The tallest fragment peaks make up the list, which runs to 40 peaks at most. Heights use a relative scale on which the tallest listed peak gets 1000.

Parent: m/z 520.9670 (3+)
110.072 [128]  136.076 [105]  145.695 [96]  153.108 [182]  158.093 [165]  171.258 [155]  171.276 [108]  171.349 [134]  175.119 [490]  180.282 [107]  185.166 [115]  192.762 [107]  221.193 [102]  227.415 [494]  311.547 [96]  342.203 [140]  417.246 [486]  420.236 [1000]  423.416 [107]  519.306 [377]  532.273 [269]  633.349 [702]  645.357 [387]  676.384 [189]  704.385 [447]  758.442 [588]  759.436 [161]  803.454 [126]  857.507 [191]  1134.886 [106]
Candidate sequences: {"(+304.21)-DVNAVLIDLER": "almost certain"}
PTMs: an iTRAQ 8-plex tag on the N-terminus
Intensity explained: 68%
Backbone bonds with an ion: 9 of 10
Observed mass: 1559.879 Da
Marked peaks: y1 = 175.119; y3 = 417.246; y4 = 532.273; y5 = 645.357; y6 = 758.442; y7 = 857.507; b1 = 420.236; b2 = 519.306; b3 = 633.349; b4 = 704.385; b5 = 803.454; y1-NH3 = 158.093; int(LID) = 342.203

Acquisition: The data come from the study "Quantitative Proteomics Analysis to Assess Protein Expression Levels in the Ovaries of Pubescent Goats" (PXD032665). Origin (species): Capra hircus. Sample conditions: strain: Anhui white goat; material: ovary; itraq mix: prepubertal and pubertal ovaries. Enzyme used for proteolysis: trypsin. Instrument | Q Exactive HF.